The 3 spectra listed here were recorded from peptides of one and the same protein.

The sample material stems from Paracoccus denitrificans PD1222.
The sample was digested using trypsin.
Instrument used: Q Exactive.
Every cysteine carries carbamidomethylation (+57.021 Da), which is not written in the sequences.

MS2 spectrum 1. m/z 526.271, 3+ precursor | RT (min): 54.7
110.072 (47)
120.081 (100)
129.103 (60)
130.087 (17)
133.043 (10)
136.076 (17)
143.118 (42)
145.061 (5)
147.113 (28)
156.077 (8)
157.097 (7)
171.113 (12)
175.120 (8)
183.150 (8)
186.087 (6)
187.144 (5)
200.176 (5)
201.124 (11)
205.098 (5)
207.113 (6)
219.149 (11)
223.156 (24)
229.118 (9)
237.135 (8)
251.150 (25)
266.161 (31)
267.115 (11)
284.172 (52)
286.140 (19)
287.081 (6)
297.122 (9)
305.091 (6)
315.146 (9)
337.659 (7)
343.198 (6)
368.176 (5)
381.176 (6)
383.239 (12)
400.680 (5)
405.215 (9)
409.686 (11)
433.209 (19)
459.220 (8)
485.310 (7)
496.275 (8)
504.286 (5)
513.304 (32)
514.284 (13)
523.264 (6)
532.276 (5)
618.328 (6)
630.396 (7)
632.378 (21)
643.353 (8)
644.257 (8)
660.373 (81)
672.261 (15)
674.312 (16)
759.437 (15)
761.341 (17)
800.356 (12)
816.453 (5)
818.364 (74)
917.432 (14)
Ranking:
1) KVDLGFVGSCMVHK	0.99
Fragment ions: 110.072 (immonium H), 120.081 (immonium F), 129.103 (y1-H2O), 130.087 (y1-NH3), 133.043 (immonium C(cam)), 143.118 (int. LG-CO), 145.061 (int. GS), 147.113 (y1), 157.097 (int. VG), 171.113 (int. LG), 200.176 (a2), 201.124 (int. DL-CO), 205.098 (int. GF), 229.118 (int. DL), 237.135 (int. VH), 266.161 (y2-H2O), 284.172 (y2), 286.140 (int. DLG), 287.081 (int. GSC-H2O), 305.091 (int. GSC), 337.659 (y5^2+), 343.198 (b3), 368.176 (int. MVH), 381.176 (y6^2+), 383.239 (y3), 400.680 (y7-H2O^2+), 409.686 (y7^2+), 433.209 (int. DLGF), 459.220 (y8^2+), 485.310 (a5), 496.275 (b5-NH3), 513.304 (b5), 514.284 (y4), 523.264 (b10-H2O^2+), 632.378 (a6), 643.353 (b6-NH3), 660.373 (b6), 674.312 (y5), 759.437 (b7), 761.341 (y6), 800.356 (y7-H2O), 816.453 (b8), 818.364 (y7), 917.432 (y8)

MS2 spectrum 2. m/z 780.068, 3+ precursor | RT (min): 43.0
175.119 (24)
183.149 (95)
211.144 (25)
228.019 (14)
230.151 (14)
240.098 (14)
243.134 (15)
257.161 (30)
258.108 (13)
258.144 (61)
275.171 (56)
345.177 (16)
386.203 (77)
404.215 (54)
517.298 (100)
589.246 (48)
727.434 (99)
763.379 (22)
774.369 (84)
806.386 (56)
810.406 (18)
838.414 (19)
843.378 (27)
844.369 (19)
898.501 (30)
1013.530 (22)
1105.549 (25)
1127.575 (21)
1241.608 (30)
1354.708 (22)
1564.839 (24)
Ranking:
1) KTDEDGKPILNNDGNPILEQK	0.99
Fragment ions: 183.149 (int. PI-CO), 211.144 (int. PI), 230.151 (b2), 240.098 (int. EQ-H2O), 243.134 (int. LE), 257.161 (y2-H2O), 258.108 (int. EQ), 258.144 (y2-NH3), 275.171 (y2), 345.177 (b3), 386.203 (y3-H2O), 404.215 (y3), 517.298 (y4), 589.246 (b5), 727.434 (y6), 774.369 (b7), 806.386 (b15^2+), 898.501 (y8), 1013.530 (y9), 1105.549 (y20^2+), 1127.575 (y10), 1241.608 (y11), 1354.708 (y12), 1564.839 (y14)

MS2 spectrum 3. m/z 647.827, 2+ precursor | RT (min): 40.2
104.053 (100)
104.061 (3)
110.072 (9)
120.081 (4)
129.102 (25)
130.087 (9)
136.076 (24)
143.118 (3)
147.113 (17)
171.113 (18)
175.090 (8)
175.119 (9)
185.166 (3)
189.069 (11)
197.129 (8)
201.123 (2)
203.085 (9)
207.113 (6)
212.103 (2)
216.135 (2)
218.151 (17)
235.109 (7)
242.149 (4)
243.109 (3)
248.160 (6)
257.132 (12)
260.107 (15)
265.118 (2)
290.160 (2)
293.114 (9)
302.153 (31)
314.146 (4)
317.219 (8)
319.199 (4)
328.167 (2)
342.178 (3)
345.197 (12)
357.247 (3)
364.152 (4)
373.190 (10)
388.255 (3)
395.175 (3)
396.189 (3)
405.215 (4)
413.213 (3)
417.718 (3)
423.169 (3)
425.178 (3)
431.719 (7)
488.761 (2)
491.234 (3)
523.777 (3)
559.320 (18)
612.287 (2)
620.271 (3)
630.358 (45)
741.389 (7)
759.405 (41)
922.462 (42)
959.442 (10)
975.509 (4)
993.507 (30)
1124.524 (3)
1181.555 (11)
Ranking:
1) LGMAYEAGNAVAK	0.99
Fragment ions: 104.053 (immonium M), 129.102 (y1-H2O), 130.087 (y1-NH3), 136.076 (immonium Y), 143.118 (a2), 147.113 (y1), 171.113 (b2), 175.090 (int. MA-CO), 189.069 (int. GM), 201.123 (y2-NH3), 203.085 (int. MA), 207.113 (int. AY-CO), 218.151 (y2), 235.109 (int. AY), 242.149 (int. AVA), 243.109 (int. AGN), 260.107 (int. GMA), 265.118 (int. YE-CO), 293.114 (int. YE), 302.153 (b3), 314.146 (int. AGNA), 317.219 (y3), 342.178 (int. GNAV), 345.197 (a4), 364.152 (int. AYE), 373.190 (b4), 388.255 (y4), 423.169 (int. GMAY), 559.320 (y6), 630.358 (y7), 741.389 (y8-H2O), 759.405 (y8), 922.462 (y9), 993.507 (y10), 1124.524 (y11), 1181.555 (y12)

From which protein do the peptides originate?
Aconitase (Pden_4567, A1BAT6).

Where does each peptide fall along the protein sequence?
LGMAYEAGNAVAK (138-150), KTDEDGKPILNNDGNPILEQK (302-322), KVDLGFVGSCMVHK (748-761).

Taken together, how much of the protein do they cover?
The sequence coverage is 48 of 930 residues, equal to 5%.